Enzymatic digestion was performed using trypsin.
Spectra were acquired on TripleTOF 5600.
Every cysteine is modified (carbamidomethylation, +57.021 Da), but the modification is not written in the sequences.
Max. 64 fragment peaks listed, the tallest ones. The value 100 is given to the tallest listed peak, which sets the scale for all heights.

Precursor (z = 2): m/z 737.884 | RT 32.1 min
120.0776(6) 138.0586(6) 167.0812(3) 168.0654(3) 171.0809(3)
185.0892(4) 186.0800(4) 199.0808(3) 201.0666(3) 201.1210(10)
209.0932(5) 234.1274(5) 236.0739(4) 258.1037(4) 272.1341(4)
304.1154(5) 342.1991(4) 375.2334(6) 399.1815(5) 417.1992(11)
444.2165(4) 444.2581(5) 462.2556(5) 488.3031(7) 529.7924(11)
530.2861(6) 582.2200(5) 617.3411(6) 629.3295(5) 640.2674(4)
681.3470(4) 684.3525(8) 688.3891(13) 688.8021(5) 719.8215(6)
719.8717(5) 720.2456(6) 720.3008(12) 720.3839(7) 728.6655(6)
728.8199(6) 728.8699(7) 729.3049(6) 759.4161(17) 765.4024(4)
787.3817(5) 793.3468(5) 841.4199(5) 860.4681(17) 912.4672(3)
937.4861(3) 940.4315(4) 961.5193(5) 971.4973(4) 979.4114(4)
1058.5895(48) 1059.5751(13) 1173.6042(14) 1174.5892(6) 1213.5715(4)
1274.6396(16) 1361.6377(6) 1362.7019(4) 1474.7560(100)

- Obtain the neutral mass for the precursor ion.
  1473.753 Da, calculated as (m/z − 1.00728) × 2.

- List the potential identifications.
  1. LSTDPTTAAELVEK 99%

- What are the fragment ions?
  488.3031 = y4 | 617.3411 = y5 | 688.3891 = y6 | 759.4161 = y7 | 860.4681 = y8 | 961.5193 = y9 | 1058.5895 = y10 | 529.7924 = y10++ | 1173.6042 = y11 | 1274.6396 = y12 | 681.3470 = y13++ | 201.1210 = b2 | 417.1992 = b4 | 787.3817 = b8 | 399.1815 = b4-H2O | 728.8699 = parent-H2O++ | 1474.7560 = parent | 304.1154 = int(STD) | 342.1991 = int(ELV)

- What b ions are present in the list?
  b2, b4 and b8.